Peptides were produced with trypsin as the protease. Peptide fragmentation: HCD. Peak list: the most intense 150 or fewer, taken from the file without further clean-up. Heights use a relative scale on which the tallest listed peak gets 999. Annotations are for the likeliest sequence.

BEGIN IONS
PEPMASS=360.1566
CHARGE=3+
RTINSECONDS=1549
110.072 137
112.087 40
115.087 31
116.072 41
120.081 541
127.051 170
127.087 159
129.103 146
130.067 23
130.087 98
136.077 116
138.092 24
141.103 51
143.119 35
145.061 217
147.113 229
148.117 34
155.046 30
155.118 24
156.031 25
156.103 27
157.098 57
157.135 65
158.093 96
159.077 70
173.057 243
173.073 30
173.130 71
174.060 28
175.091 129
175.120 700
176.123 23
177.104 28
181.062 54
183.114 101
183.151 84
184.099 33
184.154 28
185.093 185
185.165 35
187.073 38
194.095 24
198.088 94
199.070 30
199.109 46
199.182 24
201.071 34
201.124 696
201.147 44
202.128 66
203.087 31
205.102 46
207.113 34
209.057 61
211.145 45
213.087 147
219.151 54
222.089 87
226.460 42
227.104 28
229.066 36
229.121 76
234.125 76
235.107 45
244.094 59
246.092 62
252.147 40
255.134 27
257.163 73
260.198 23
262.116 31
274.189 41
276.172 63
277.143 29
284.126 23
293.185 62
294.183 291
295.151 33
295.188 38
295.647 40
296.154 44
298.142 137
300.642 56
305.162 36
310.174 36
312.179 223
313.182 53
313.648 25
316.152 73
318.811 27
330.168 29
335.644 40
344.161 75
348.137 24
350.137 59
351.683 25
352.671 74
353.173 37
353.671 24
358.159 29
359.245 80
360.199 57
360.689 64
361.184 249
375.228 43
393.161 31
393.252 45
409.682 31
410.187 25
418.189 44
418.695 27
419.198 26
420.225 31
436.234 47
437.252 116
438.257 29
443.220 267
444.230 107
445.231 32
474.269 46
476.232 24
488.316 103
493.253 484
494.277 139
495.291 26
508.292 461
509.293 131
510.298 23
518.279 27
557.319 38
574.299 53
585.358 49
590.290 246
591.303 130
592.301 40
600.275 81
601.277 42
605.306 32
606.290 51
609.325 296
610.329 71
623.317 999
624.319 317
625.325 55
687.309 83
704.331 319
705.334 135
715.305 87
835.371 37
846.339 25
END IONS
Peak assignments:
* 175.12 = y1
* 120.08 = immonium F
* 704.33 = y5
* 443.22 = y3
* 590.29 = y4
* 173.06 = b2
* 312.18 = y2
* 145.06 = a2
* 110.07 = immonium H
* 705.33 = y5 M+1
* 158.09 = y1-NH3
* 687.31 = y5-NH3
* 344.16 = y5-NH3 2+
* 352.67 = y5 2+
* 244.09 = b3
* 313.18 = y2 M+1
* 418.19 = y6 2+
* 112.09 = immonium R-NH3
* 295.65 = y4 2+
* 835.37 = y6
* 353.17 = y5 2+ M+1
* 295.15 = y2-NH3
* 393.16 = internal-MNF
* 409.68 = y6-NH3 2+
* 155.05 = b2-H2O
* 174.06 = b2 M+1
* 410.19 = y6-NH3 2+ M+1
* 353.67 = y5 2+ M+2
* 176.12 = y1 M+1
Possible sequences:
- DGAMNFMHR [0.99]
Molecular formula: C44H67N15O13S2
Monoisotopic mass: 1077.4484 Da
Precursor error: -0.4 ppm